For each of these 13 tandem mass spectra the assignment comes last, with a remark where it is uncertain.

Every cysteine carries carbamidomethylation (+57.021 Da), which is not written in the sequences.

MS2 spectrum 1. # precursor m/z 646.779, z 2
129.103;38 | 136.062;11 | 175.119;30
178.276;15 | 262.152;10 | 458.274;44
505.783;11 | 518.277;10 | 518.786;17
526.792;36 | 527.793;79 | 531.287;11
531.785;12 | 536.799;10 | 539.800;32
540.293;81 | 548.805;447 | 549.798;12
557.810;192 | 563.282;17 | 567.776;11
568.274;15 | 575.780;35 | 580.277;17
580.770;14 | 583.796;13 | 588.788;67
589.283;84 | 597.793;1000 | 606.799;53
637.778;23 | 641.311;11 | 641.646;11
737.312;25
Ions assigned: none made
Leading candidate: no confident match

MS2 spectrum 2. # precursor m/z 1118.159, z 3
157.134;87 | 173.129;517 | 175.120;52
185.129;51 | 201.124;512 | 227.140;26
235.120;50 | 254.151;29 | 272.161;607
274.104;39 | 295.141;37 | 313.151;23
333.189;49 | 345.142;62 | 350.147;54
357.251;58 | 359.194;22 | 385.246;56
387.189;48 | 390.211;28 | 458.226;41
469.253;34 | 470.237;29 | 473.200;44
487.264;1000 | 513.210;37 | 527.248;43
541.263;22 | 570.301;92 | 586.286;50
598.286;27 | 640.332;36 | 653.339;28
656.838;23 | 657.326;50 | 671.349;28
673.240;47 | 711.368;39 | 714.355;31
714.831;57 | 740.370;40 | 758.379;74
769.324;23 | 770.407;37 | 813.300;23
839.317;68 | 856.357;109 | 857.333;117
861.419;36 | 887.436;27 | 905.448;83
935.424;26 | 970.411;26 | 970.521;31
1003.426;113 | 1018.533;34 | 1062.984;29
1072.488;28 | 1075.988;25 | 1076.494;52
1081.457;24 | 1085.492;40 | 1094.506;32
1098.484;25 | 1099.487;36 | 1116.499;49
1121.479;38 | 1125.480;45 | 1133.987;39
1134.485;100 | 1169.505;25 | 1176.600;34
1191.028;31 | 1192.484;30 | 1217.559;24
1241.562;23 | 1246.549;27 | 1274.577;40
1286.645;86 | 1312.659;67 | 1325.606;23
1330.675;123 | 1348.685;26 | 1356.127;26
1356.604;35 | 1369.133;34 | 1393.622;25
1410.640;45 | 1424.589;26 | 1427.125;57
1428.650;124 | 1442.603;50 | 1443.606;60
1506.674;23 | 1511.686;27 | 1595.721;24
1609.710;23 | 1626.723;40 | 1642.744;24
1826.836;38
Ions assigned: y1 +R at 175.12, y3 +GT at 333.19, y4 +G at 390.21, y5 +P at 487.26, y7 +TT[Phospho] at 769.32, y8 +S at 856.36, y9 +F at 1003.43, y11 +TL at 1217.56, y12 +G at 1274.58, y14 +PG at 1428.65, y14(2+) at 714.83, b2 +TV at 201.12, b3 +A at 272.16, b4 +I at 385.25, b10 at 970.52, b15 at 1642.74, y5-H2O at 469.25, y5-NH3 at 470.24, y6-H3PO4 at 570.30, y7-H3PO4 at 671.35, y8-H3PO4 at 758.38, y9-H3PO4 at 905.45, y10-H3PO4 at 1018.53, y10-NH3 at 1099.49, y12-H3PO4 at 1176.60, y14-H3PO4 at 1330.68, y14-H2O at 1410.64, y15-H3PO4 at 1511.69, b3-H2O at 254.15, b7-H2O at 640.33, b8-H2O at 711.37, b17-H3PO4 at 1826.84, a2 at 173.13, a4 at 357.25, precursor-H3PO4(3+) at 1085.49, int. AI-CO at 157.13, int. AI at 185.13, int. PH at 235.12, int. SDA at 274.10, int. PGGT at 313.15, int. SDAA at 345.14, int. PHD at 350.15, int. AISD at 387.19, int. PHDY at 513.21, int. PHDYC at 673.24
Leading candidate: TVAISDAAQLPHDYCTT[Phospho]PGGTLFSTT[Phospho]PGGTR
Assignment confidence: 80%
Close rivals: TVAISDAAQLPHDYCT[Phospho]TPGGTLFSTT[Phospho]PGGTR - 5%

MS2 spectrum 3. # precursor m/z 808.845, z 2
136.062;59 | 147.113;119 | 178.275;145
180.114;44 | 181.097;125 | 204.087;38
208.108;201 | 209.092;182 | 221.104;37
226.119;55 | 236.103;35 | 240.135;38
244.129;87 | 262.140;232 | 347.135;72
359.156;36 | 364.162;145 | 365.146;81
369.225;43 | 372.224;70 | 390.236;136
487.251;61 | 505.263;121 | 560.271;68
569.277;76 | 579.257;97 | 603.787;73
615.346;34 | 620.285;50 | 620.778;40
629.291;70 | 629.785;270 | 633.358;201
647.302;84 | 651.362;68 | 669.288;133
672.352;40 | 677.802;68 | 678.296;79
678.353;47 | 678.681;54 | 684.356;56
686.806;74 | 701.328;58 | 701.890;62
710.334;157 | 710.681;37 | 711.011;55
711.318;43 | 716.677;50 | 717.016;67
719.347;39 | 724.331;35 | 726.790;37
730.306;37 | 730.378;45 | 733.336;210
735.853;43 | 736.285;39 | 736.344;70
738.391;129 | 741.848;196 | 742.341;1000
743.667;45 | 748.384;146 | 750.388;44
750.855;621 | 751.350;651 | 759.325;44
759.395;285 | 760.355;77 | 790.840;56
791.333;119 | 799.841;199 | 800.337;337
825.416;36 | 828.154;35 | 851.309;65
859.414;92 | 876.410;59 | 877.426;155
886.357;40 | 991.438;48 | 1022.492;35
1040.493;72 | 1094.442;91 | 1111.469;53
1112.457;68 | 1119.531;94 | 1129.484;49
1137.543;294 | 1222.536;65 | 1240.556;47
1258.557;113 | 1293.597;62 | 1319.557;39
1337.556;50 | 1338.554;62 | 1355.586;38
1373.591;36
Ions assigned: y1 +K at 147.11, y2 +D at 262.14, y3 +K at 390.24, y4 +D at 505.26, y5 +K at 633.36, y6 +D at 748.38, y7 +E at 877.43, y8 +Y at 1040.49, y9 +P at 1137.54, y9(2+) at 569.28, b2 +QP at 226.12, y2-H2O at 244.13, y3-H2O at 372.22, y4-H2O at 487.25, y5-H2O at 615.35, y6-H2O at 730.38, y7-H2O at 859.41, y9-H2O at 1119.53, y9-H2O(2+) at 560.27, y10-H3PO4(2+) at 603.79, y11-H3PO4 at 1293.60, y11-H3PO4(2+) at 647.30, b2-H2O at 208.11, b2-NH3 at 209.09, b8-H3PO4 at 886.36, b10-H3PO4 at 1129.48, b11-H2O at 1337.56, b11-H3PO4(2+) at 629.29, b12-H3PO4(2+) at 686.81, b12-H2O(2+) at 726.79, precursor-H2O(2+) at 799.84, precursor-NH3(2+) at 800.34, int. DKD at 359.16, b11-H2O+i at 1338.55
Leading candidate: QPSS[Phospho]PYEDKDKDK
Assignment confidence: 95%
PTMs: phosphorylation on S4
Share of listed intensity explained: 35%

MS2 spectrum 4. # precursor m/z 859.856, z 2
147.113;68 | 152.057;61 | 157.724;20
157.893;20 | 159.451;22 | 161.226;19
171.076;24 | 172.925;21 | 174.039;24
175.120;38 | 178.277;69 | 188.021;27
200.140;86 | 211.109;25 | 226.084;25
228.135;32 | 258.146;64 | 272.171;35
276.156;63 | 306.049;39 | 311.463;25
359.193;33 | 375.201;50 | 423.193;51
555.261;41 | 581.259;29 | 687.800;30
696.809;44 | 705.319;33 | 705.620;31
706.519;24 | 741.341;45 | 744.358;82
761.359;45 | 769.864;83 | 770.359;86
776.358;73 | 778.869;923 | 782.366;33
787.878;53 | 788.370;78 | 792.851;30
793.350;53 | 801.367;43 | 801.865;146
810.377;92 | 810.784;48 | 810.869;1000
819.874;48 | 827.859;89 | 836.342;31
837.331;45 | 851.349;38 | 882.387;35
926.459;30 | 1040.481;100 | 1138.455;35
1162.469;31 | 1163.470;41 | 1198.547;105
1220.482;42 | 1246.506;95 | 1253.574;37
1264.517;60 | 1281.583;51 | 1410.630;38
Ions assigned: none made
Leading candidate: not identified

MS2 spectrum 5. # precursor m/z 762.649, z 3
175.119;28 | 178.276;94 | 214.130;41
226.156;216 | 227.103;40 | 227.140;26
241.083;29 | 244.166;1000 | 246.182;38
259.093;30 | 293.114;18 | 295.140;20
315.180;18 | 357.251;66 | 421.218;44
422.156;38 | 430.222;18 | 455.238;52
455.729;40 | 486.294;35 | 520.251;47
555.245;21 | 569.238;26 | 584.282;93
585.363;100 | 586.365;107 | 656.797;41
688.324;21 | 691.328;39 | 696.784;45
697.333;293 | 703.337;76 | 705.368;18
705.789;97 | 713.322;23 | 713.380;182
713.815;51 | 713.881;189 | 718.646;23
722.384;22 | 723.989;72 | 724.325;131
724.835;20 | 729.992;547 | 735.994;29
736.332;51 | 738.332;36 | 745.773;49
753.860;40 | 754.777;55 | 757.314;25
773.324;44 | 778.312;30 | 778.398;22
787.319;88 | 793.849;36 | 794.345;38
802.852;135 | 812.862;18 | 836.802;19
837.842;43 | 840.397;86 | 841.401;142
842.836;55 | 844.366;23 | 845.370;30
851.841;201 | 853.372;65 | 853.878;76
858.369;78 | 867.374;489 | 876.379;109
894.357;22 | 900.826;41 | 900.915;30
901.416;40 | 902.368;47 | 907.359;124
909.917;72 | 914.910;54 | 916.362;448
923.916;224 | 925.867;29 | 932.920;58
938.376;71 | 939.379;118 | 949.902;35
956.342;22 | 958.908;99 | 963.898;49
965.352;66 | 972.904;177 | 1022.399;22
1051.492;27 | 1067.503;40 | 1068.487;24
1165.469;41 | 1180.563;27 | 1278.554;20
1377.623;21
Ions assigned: y2 +PK at 244.17, y3 +I at 357.25, y4 +E at 486.29, y6 +YE at 778.40, y9 +GSE at 1051.49, y10 +E at 1180.56, y13(2+) +TRS[Phospho] at 802.85, y14(2+) +E at 867.37, b2 +GR at 214.13, b3 +T at 315.18, b13(2+) at 754.78, b15(2+) +YE at 900.83, b16(2+) +E at 965.35, y2-H2O at 226.16, y2-NH3 at 227.14, y12-H3PO4(2+) at 703.34, y13-H3PO4(2+) at 753.86, y13-H2O(2+) at 793.85, y13-NH3(2+) at 794.35, y14-H2O(2+) at 858.37, b5-H3PO4 at 455.24, b6-H3PO4 at 584.28, b8-H3PO4(2+) at 421.22, b10-H3PO4(2+) at 569.24, b13-H3PO4(2+) at 705.79, b13-H2O(2+) at 745.77, b14-H3PO4(2+) at 787.32, b15-H3PO4(2+) at 851.84, b16-H3PO4(2+) at 916.36, b16-H2O(2+) at 956.34, b17-H3PO4(2+) at 972.90, precursor-H3PO4(3+) at 729.99, int. EE-H2O at 241.08, int. EE at 259.09, int. EY at 293.11, int. EYE at 422.16
Leading candidate: GRTAS[Phospho]ETRS[Phospho]EGSEYEEIPK
Assignment confidence: 55%
Close rivals: GRTASET[Phospho]RS[Phospho]EGSEYEEIPK - 30%; GRT[Phospho]ASETRS[Phospho]EGSEYEEIPK - 10%

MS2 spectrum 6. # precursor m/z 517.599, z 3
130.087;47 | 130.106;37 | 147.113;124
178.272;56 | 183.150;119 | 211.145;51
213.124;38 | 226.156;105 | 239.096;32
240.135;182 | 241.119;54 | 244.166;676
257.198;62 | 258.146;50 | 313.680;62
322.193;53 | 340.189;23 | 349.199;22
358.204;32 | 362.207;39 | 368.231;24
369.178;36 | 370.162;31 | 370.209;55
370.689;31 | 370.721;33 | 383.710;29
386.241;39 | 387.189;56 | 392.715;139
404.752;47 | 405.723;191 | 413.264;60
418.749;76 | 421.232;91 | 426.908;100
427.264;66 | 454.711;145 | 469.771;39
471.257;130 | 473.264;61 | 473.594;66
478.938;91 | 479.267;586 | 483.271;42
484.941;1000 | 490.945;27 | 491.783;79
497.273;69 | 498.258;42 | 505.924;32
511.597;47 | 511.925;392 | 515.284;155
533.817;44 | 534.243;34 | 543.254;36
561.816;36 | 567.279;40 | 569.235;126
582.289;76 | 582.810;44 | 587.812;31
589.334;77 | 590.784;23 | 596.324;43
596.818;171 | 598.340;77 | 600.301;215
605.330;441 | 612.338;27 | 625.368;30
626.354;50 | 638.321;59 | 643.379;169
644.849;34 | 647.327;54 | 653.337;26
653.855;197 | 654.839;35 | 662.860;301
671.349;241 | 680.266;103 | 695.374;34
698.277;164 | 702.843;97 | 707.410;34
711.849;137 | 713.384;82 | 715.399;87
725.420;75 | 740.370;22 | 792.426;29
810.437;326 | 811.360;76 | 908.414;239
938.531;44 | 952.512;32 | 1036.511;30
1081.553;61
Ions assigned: y1 +K at 147.11, y2 +P at 244.17, y5 +TGS[Phospho] at 569.24, y6 +E at 698.28, y7 +I at 811.36, y8 +P at 908.41, y8(2+) at 454.71, y9 +K at 1036.51, y10(2+) +K at 582.81, y11(2+) +E at 647.33, y12(2+) +E at 711.85, b2 +KE at 258.15, b3 +E at 387.19, b4 +K at 515.28, b5 +K at 643.38, b5(2+) at 322.19, b6(2+) +P at 370.72, b7(2+) +I at 427.26, b8(2+) +E at 491.78, b12(2+) at 702.84, y1-NH3 at 130.09, y2-H2O at 226.16, y4-H3PO4 at 370.21, y5-H3PO4 at 471.26, y6-H3PO4 at 600.30, y6-H2O at 680.27, y7-H3PO4 at 713.38, y8-H3PO4 at 810.44, y8-H3PO4(2+) at 405.72, y9-H3PO4 at 938.53, y9-H3PO4(2+) at 469.77, y10-H3PO4(2+) at 533.82, y11-H3PO4(2+) at 598.34, y11-H2O(2+) at 638.32, y12-H3PO4(2+) at 662.86, b2-H2O at 240.14, b2-NH3 at 241.12, b3-H2O at 369.18, b3-NH3 at 370.16, b4-H2O at 497.27, b4-NH3 at 498.26, b5-H2O at 625.37, b5-NH3 at 626.35, b5-NH3(2+) at 313.68, b6-NH3(2+) at 362.21, b7-NH3(2+) at 418.75, b8-NH3(2+) at 483.27, b10-H2O(2+) at 561.82, b11-H3PO4(2+) at 605.33, b12-H3PO4(2+) at 653.86, precursor-H3PO4(3+) at 484.94, precursor-H2O(3+) at 511.60, precursor-NH3(3+) at 511.93, int. PI-CO at 183.15, int. PI at 211.15, int. KK at 257.20, int. PIE at 340.19, int. EKK-H2O at 368.23, int. EKK at 386.24
Leading candidate: KEEKKPIETGS[Phospho]PK
Assignment confidence: 95%
PTMs: phosphorylation on S11
Share of listed intensity explained: 73%

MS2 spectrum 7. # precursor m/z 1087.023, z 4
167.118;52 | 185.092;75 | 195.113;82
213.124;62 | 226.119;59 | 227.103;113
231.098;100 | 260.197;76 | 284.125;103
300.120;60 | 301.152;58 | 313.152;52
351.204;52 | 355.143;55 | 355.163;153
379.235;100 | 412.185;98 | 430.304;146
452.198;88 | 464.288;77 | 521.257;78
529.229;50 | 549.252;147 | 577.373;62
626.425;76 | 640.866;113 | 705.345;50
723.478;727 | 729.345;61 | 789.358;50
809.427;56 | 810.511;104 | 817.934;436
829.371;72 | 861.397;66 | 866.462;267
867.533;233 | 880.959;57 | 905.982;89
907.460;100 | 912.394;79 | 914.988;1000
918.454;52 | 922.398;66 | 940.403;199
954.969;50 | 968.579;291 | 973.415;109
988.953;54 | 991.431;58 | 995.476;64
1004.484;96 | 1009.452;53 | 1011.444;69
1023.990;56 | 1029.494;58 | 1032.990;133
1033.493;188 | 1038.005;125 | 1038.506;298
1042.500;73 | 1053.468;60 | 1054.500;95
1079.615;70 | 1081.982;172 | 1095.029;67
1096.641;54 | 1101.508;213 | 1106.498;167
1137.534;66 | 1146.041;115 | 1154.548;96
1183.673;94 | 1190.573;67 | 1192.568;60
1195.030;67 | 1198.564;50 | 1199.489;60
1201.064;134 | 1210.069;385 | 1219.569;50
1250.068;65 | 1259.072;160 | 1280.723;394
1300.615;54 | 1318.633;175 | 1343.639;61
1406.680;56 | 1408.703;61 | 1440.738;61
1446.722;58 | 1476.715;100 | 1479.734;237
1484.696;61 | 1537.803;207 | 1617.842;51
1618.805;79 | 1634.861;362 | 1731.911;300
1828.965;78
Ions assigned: y2 +IK at 260.20, y4 +GL at 430.30, y6 +PV at 626.43, y7 +P at 723.48, y8 +S at 810.51, y9 +G at 867.53, y10 +T at 968.58, y11 +Q at 1096.64, y12 +S at 1183.67, y13 +P at 1280.72, y13(2+) at 640.87, y15 +PC at 1537.80, y16 +P at 1634.86, y16(2+) at 817.93, y17 +P at 1731.91, y17(2+) at 866.46, y18 +P at 1828.97, y18(2+) at 914.99, y40(4+) at 1029.49, b2 +TE at 231.10, b10 at 1199.49, b14(2+) at 789.36, b19(2+) at 988.95, b20(2+) +E at 1053.47, b21(2+) +G at 1081.98, b23(2+) +PE at 1195.03, y11-NH3 at 1079.62, y16-NH3 at 1617.84, y16-NH3(2+) at 809.43, y18-H2O(2+) at 905.98, b3-H3PO4 at 300.12, b7-H3PO4 at 729.35, b9-H3PO4 at 973.42, b10-H3PO4 at 1101.51, b11-H3PO4 at 1198.56, b13-H3PO4 at 1408.70, b14-H3PO4 at 1479.73, b15-NH3(2+) at 829.37, b20-H3PO4(2+) at 1004.48, b21-H3PO4(2+) at 1032.99, b23-H3PO4(2+) at 1146.04, b24-H3PO4(2+) at 1210.07, int. PP-CO at 167.12, int. PS at 185.09, int. PP at 195.11, int. QP at 226.12, int. PE at 227.10, int. EGP at 284.13, int. PSQ at 313.15, int. PPVG at 351.20, int. PPC at 355.14, int. PEQ at 355.16, int. PPLA at 379.24, int. GPEQ at 412.19, int. PPPC at 452.20, int. PPVGL at 464.29, int. PSGGTE at 529.23, int. PPPPC at 549.25, int. PPVGLI at 577.37, b21-H3PO4(2+)+i at 1033.49
Leading candidate: TES[Phospho]VSDKEDKPPLAPSGGTEGPEQPPPPCPSQTGSPPVGLIK
Assignment confidence: 65%
Close rivals: TESVS[Phospho]DKEDKPPLAPSGGTEGPEQPPPPCPSQTGSPPVGLIK - 35%

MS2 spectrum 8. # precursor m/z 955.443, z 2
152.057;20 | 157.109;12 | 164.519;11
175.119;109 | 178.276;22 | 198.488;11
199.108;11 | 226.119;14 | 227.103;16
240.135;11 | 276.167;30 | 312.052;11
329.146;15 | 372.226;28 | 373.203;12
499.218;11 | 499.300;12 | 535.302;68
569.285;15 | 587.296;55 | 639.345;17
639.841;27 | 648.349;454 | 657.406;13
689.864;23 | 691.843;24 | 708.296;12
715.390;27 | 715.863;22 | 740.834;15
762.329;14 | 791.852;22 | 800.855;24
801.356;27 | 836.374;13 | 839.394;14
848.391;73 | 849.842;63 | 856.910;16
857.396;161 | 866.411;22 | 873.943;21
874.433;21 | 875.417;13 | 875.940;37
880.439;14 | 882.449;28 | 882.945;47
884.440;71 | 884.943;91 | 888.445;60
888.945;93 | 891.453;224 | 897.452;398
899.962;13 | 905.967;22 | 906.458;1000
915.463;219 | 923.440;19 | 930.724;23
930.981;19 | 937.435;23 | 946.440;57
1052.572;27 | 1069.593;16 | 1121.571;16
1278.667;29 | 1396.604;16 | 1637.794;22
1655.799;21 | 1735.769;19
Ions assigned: none made
Leading candidate: not identified

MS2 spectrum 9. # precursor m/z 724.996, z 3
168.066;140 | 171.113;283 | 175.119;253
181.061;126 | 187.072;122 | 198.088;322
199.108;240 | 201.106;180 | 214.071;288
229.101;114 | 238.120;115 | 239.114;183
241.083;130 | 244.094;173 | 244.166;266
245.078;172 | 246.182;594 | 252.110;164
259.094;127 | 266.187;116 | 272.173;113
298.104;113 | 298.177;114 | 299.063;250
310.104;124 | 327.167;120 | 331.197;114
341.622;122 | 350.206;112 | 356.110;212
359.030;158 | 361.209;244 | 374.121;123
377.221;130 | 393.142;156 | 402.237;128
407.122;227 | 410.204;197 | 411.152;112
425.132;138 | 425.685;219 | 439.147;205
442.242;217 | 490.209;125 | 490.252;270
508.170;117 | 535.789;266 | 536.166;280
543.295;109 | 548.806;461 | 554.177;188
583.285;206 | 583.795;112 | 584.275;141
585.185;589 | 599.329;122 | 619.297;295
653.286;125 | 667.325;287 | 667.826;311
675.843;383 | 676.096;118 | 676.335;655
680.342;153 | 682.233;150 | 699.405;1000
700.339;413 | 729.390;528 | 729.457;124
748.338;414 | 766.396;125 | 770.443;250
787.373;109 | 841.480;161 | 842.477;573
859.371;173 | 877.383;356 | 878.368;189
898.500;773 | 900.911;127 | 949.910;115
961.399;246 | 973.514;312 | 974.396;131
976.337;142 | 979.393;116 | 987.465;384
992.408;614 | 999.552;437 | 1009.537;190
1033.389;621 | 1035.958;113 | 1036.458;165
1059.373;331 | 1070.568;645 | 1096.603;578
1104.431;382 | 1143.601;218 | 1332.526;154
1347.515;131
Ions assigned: y2 +PK at 244.17, y3 +S at 331.20, y4 +A at 402.24, y7 +PSL at 699.41, y7(2+) at 350.21, y8 +A at 770.44, y9 +A at 841.48, y10 +G at 898.50, y11 +T at 999.55, y12 +P at 1096.60, y12(2+) at 548.81, y13(2+) +T at 599.33, b2 +NH at 252.11, b8 at 976.34, b5-H3PO4 at 585.19, b6-H3PO4 at 682.23, b6-H3PO4(2+) at 341.62, b9-H2O at 1059.37, b9-H3PO4(2+) at 490.21, b13-H3PO4(2+) at 653.29, int. PVT at 298.18, int. PTGA at 327.17
Leading candidate: NHS[Phospho]PS[Phospho]PPVTPTGAAPSLASPK
Assignment confidence: 99%
PTMs: phosphorylation on S3 and phosphorylation on S5
Share of listed intensity explained: 26%

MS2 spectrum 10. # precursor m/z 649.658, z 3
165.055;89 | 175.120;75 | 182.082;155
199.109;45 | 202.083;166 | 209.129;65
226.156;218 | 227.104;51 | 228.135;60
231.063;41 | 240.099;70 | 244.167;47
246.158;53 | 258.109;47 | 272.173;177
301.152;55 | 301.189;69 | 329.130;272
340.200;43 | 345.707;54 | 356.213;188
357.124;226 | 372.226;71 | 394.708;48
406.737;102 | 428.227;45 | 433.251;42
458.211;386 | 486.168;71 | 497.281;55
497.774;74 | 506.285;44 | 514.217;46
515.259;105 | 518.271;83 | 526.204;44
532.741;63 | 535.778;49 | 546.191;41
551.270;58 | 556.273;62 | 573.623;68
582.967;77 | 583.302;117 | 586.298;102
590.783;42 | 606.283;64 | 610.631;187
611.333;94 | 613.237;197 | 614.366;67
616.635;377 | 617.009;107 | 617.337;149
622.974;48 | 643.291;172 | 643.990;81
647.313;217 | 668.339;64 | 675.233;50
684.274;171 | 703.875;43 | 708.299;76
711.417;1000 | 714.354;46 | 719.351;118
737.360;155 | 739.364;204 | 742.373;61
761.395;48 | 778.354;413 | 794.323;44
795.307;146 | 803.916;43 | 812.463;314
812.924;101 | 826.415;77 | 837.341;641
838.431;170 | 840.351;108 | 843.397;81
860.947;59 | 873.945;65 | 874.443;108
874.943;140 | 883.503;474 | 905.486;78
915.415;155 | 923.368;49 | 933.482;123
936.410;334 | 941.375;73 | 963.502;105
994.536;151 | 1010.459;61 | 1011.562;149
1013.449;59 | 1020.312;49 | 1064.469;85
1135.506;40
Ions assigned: y2 +PK at 244.17, y3 +G at 301.19, y4 +A at 372.23, y6 +NK at 614.37, y7 +P at 711.42, y7(2+) at 356.21, y8 +T at 812.46, y8(2+) at 406.74, y9 +A at 883.50, y10 +Q at 1011.56, y10(2+) at 506.29, b2 +KP at 226.16, b6 at 708.30, b7 +E at 837.34, b8 +V at 936.41, b9 +Q at 1064.47, b9(2+) at 532.74, b10 +A at 1135.51, y9-H2O(2+) at 433.25, y10-NH3 at 994.54, y10-H2O(2+) at 497.28, y10-NH3(2+) at 497.77, y12-H2O(2+) at 611.33, y17-H3PO4(2+) at 860.95, b2-NH3 at 209.13, b7-H3PO4 at 739.36, b8-H3PO4 at 838.43, b16-H2O(2+) at 843.40, precursor-NH3(3+) at 643.99, int. TP at 199.11, int. VQ at 228.14, int. QAT at 301.15, int. PNK at 340.20
Leading candidate: KPS[Phospho]VSEEVQATPNKAGPK
Assignment confidence: 60%
Close rivals: KPSVS[Phospho]EEVQATPNKAGPK - 40%

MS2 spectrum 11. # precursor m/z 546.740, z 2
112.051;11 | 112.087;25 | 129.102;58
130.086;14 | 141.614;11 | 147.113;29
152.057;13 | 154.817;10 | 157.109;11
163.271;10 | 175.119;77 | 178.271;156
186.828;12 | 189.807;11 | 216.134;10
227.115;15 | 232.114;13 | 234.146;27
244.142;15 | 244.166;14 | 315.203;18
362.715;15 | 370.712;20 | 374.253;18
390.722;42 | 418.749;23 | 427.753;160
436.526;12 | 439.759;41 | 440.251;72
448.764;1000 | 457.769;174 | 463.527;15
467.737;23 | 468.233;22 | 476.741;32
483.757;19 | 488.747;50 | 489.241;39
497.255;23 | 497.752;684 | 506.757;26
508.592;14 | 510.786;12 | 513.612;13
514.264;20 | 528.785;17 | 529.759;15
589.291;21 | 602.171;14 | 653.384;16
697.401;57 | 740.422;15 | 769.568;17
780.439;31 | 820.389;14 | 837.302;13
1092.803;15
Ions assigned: none made
Leading candidate: unidentified

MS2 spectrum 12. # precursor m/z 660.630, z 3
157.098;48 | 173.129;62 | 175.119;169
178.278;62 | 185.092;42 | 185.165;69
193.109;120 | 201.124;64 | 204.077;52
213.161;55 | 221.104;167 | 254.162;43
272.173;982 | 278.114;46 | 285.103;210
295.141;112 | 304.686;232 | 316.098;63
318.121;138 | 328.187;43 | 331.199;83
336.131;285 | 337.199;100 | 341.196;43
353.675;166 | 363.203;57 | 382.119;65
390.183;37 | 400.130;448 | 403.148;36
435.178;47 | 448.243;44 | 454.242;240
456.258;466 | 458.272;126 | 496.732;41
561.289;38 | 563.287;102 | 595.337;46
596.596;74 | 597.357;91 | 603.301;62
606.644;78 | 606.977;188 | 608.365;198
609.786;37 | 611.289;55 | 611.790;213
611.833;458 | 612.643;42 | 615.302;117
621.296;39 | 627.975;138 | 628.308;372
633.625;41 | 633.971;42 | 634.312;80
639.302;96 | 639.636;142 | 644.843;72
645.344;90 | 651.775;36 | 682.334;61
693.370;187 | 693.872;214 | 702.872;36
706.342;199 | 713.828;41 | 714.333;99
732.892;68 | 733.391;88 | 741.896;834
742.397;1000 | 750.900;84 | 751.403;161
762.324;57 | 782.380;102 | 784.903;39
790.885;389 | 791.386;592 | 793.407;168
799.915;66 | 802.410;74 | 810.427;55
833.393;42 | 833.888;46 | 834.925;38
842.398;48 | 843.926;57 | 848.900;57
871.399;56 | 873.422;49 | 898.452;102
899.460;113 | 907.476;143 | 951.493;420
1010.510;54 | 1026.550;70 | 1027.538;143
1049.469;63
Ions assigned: y1 +R at 175.12, y2 +P at 272.17, y4 +PS at 456.26, y6(2+) +RS[Phospho] at 390.18, y10(2+) at 609.79, y14(2+) at 790.89, b2 +HM[Oxidation] at 285.10, b3 +D at 400.13, b7 at 762.32, y2-H2O at 254.16, y3-H2O at 341.20, y12-H3PO4(2+) at 644.84, y13-H3PO4(2+) at 693.37, y14-H3PO4(2+) at 741.90, b2-CH4SO at 221.10, b3-CH4SO at 336.13, b3-H2O at 382.12, b13-H3PO4(2+) at 713.83, precursor-H3PO4(3+) at 627.98, precursor-CH4SO(3+) at 639.30, int. PPPA at 363.20, precursor-CH4SO(3+)+i at 639.64, y12-H3PO4(2+)+i at 645.34, y13-H3PO4(2+)+i at 693.87, y14-H3PO4(2+)+i at 742.40, y14(2+)+i at 791.39
Leading candidate: HM[Oxidation]DPPPAPVQDRS[Phospho]PSPR
Assignment confidence: 95%
PTMs: oxidation on M2 and phosphorylation on S13
Share of listed intensity explained: 49%

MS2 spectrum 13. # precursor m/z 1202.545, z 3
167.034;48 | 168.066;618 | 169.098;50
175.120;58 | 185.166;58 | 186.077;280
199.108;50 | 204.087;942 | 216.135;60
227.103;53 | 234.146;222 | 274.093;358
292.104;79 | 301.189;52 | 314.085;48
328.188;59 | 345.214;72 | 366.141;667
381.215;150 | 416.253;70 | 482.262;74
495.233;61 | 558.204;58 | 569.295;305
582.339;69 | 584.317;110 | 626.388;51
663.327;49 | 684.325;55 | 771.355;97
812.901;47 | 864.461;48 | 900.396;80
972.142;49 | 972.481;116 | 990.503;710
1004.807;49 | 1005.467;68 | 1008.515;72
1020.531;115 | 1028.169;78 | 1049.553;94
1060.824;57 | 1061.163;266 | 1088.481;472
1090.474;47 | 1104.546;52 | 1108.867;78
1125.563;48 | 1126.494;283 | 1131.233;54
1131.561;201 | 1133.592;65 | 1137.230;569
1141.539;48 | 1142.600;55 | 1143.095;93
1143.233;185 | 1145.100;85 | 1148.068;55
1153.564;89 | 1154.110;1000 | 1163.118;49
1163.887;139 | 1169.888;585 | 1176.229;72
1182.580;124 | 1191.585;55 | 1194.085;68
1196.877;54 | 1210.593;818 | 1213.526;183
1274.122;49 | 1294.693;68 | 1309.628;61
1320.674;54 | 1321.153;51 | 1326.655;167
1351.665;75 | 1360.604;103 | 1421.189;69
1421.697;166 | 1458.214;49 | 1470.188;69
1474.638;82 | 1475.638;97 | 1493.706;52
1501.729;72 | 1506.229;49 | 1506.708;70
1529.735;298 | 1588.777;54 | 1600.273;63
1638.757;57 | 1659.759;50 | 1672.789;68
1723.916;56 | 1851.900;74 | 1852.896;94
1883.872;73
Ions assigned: y2 +SK at 234.15, y3 +F at 381.22, y4 +T at 482.26, y5 +S at 569.30, y6 +D at 684.33, y7 +S at 771.36, y8 +E at 900.40, y10 +PE at 1126.49, y11 +S at 1213.53, y12 +F at 1360.60, y13 +N at 1474.64, y17 at 1883.87, y22(2+) at 1210.59, y27(2+) at 1506.71, b3 +LVD at 328.19, y2-H2O at 216.14, y20-H2O(2+) at 1104.55, y21-NH3(2+) at 1153.56, y25-H3PO4(2+) at 1351.67, b8-H3PO4 at 864.46, b10-H3PO4 at 1088.48, b15-H3PO4(2+) at 812.90, b21-H3PO4(2+) at 1148.07, b22-H3PO4(2+) at 1191.59, b27-H3PO4(2+) at 1470.19, a2 at 185.17, precursor-H3PO4(3+) at 1169.89, precursor-NH3(3+) at 1196.88, int. PEESD at 558.20, y13+i at 1475.64
Leading candidate: LVDVS[Phospho]PDRGS[Phospho]PPSRVPQALNFSPEESDSTFSK
Assignment confidence: 95%
PTMs: phosphorylation on S5 and phosphorylation on S10
Share of listed intensity explained: 31%

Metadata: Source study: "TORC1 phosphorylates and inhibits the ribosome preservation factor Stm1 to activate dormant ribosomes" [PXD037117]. Species in the dataset: Saccharomyces cerevisiae and Homo sapiens. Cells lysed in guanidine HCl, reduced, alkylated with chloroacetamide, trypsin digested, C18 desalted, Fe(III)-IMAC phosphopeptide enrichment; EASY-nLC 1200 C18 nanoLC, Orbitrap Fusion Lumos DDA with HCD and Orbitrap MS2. Spectra were acquired on Orbitrap Fusion Lumos.